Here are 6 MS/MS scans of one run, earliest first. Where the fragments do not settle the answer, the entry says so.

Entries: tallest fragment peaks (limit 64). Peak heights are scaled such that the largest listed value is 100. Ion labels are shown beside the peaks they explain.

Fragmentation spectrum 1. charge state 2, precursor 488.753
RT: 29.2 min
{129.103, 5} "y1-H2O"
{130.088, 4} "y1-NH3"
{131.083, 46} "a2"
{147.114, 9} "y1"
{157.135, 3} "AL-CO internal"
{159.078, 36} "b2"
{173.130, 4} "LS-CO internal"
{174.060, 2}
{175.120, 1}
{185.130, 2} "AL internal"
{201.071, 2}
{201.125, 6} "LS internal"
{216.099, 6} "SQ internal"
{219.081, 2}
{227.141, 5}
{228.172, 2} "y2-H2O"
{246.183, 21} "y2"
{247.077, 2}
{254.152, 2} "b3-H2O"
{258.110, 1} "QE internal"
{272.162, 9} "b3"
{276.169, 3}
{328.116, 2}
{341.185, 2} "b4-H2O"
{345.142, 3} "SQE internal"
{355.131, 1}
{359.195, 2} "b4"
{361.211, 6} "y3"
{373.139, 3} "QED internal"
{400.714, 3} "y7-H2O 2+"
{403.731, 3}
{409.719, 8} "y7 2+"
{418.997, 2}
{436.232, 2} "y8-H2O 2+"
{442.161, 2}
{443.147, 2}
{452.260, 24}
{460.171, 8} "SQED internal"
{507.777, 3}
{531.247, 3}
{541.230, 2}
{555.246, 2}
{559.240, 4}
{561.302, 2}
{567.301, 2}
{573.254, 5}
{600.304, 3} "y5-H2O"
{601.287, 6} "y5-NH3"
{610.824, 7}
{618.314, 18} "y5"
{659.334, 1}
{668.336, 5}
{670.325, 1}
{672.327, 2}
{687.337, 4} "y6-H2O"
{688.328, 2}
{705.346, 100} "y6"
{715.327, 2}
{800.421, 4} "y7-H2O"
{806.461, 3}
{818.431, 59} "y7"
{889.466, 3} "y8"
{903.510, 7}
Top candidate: SALSQEDVK, probability 99%

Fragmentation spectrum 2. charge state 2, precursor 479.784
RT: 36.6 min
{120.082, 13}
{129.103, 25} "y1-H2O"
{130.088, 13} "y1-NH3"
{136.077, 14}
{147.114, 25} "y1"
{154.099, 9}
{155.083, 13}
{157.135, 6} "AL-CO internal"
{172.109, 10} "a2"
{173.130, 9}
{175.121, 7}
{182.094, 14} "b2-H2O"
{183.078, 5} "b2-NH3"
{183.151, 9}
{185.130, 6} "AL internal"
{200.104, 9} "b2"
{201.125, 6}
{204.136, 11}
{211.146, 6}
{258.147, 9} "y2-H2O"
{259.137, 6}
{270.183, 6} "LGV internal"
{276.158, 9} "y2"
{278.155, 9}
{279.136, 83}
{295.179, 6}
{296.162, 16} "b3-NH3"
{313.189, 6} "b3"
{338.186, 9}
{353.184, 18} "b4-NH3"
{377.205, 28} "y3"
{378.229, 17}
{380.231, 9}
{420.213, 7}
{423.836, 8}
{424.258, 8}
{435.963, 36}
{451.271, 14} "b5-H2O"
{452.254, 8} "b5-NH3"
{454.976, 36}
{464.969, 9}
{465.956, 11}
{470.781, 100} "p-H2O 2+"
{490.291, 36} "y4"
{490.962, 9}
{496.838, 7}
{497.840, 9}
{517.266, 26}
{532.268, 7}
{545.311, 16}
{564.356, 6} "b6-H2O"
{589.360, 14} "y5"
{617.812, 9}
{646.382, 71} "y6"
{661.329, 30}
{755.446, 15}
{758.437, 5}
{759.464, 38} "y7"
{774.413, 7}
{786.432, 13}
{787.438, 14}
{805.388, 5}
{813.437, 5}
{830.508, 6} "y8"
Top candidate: QALGVITEK, probability 99%

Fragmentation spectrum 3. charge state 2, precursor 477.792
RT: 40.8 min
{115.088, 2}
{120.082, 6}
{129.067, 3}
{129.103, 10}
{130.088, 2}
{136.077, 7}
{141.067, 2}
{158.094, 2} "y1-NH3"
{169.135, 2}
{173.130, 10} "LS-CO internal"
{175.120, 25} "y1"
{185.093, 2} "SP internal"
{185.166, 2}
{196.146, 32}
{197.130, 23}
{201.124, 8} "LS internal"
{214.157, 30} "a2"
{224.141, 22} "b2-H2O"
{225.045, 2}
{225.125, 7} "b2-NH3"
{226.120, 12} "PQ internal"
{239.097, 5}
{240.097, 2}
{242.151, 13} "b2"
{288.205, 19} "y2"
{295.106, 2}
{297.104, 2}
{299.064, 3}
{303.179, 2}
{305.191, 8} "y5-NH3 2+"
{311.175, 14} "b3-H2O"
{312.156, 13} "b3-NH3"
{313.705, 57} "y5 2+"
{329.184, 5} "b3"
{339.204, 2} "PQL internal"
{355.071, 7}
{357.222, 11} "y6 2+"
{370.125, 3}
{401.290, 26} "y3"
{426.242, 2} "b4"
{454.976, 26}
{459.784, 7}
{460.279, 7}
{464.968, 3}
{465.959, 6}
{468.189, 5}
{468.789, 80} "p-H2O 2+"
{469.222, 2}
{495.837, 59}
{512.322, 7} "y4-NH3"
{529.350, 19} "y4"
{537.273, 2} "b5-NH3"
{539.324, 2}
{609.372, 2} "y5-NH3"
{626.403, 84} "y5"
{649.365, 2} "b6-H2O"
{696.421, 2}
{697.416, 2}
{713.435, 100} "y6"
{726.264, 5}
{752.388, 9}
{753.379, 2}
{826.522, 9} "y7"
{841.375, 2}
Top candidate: QLSPQLLR, probability 99%

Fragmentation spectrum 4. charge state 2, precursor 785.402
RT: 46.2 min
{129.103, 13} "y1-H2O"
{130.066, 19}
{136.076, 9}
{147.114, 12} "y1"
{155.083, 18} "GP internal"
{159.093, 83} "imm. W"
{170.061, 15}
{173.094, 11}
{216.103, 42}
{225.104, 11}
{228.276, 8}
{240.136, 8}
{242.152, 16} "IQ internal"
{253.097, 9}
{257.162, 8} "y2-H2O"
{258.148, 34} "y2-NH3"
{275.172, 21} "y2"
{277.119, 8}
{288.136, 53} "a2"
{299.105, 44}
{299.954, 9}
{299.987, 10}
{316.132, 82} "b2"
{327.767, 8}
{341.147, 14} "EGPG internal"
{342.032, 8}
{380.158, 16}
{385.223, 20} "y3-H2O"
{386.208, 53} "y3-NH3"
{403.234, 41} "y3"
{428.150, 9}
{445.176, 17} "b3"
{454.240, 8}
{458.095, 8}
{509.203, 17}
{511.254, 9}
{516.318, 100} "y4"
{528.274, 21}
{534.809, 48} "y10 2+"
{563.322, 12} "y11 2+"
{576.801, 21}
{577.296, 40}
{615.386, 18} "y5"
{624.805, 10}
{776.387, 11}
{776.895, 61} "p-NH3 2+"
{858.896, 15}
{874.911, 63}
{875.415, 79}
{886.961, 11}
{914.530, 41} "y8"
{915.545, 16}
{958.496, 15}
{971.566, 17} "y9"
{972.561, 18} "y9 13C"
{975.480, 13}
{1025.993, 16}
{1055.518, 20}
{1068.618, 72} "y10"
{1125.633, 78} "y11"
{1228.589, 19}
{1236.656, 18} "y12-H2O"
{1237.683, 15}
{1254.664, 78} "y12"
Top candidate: WEEGPGGELVIQQK, probability 99%

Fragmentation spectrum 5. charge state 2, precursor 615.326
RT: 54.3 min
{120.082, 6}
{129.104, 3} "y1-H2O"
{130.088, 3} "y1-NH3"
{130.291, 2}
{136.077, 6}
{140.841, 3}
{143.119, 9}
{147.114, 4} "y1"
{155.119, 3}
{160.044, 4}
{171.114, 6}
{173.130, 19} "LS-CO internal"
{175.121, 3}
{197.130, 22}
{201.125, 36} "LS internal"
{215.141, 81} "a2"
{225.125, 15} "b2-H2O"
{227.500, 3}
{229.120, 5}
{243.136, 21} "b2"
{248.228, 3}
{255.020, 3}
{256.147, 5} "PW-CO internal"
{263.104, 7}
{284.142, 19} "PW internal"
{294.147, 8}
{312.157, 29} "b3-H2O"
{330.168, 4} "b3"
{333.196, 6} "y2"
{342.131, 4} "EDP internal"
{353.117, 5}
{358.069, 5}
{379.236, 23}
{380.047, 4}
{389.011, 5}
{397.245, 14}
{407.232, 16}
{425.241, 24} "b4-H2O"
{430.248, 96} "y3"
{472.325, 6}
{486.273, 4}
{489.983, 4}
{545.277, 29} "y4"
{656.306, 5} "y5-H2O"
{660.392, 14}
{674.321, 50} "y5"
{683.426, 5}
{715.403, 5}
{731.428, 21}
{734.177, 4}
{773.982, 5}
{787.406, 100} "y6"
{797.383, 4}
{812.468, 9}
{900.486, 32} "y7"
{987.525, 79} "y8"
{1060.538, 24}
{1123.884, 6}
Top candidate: ELSLLEDPWK, probability 99%

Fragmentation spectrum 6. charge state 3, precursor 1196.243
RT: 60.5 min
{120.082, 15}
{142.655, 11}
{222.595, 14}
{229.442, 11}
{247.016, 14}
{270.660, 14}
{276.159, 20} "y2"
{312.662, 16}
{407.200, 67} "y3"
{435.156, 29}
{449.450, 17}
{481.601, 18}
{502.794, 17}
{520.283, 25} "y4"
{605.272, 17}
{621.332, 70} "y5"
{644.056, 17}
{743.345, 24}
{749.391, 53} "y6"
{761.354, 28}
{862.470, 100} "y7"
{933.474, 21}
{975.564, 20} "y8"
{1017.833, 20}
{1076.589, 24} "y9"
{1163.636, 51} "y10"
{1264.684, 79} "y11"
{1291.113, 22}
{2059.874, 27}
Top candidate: (+43.01)-MEVAGVTALAC(+57.02)GM(+15.99)IAVGSC(+57.02)NGDVTSTILQTIMEK, probability 80% / (+43.01)-M(+15.99)EVAGVTALAC(+57.02)GMIAVGSC(+57.02)NGDVTSTILQTIMEK, probability 10%
The site of the modification is ambiguous.

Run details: The sample is from Homo sapiens. Fragmentation method: HCD.